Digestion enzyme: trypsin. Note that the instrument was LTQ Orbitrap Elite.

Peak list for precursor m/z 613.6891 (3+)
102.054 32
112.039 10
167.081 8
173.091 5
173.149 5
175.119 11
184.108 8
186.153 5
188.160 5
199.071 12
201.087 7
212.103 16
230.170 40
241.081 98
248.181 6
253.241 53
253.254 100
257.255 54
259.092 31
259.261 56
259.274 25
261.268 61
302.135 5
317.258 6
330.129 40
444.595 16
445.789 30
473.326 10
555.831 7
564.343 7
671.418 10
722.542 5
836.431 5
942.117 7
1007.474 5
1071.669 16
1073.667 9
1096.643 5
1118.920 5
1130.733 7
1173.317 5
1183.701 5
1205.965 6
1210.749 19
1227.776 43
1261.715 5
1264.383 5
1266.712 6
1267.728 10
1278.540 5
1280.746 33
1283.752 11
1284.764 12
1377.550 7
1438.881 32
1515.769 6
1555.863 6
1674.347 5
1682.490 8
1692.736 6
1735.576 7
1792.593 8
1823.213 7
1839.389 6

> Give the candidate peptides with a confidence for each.
[+42.0106]-SEAAPNPPK[+229.1629]K[+229.1629]SGR [high]

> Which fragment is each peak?
y1 +R = 175.119; y6 = 1130.733; y7 +P = 1227.776; y8++ +N = 671.418; y9 +P = 1438.881; b2 +[+42.0106]-SE = 259.092; b3 +A = 330.129; y7-NH3 = 1210.749; b2-H2O = 241.081; a1 = 102.054; a3 = 302.135; whole tag = 230.170

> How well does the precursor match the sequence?
Calculated m/z 613.6878 implies an error of +2.1 ppm.

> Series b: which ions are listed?
b2 and b3.

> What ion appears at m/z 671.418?
mz=671.418; ion=y8++; description=the last 8 residues (NPPKKSGR), charge 2+